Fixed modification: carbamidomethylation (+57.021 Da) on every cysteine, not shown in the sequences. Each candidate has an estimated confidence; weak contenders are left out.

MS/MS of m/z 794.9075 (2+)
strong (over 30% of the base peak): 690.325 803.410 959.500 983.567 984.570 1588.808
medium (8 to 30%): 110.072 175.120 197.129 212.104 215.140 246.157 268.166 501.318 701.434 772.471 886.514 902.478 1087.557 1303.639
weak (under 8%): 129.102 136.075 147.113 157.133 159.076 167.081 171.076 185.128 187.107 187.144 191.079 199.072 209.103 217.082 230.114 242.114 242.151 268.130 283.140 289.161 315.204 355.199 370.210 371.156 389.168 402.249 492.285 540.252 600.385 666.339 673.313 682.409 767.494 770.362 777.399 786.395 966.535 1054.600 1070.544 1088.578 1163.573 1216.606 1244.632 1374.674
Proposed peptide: ITASEQGVIPMTDAR
Probability: 99%
Close rivals: none found
PTMs: none
Elemental formula: C66H113N19O24S
Calculated monoisotopic mass: 1587.7927 Da
Precursor mass error: +4.9 ppm
Intensity explained: 57%
Measured neutral mass: 1587.800 Da
Residues the ladder does not order: I1-T2, P10-D13
Fragment assignments:
* 175.120 = y1
* 246.157 = y2
* 690.325 = y6
* 803.410 = y7
* 902.478 = y8
* 959.500 = y9
* 1087.557 = y10
* 1216.606 = y11
* 1303.639 = y12
* 1374.674 = y13
* 215.140 = b2
* 786.395 = b8
* 197.129 = b2-H2O
* 268.166 = b3-H2O
* 355.199 = b4-H2O
* 187.144 = a2
* 1588.808 = p
* 159.076 = internal AS
* 199.072 = internal SE-H2O
* 217.082 = internal SE
* 389.168 = internal TASE

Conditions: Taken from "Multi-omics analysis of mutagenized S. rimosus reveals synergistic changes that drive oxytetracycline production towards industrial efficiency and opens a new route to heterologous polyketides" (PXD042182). Derived from Streptomyces rimosus subsp. rimosus. Conditions of this sample: material: cells. Proteins were digested with trypsin. Acquisition instrument: Q Exactive HF. Note that fragments of known charge are reported as if singly charged.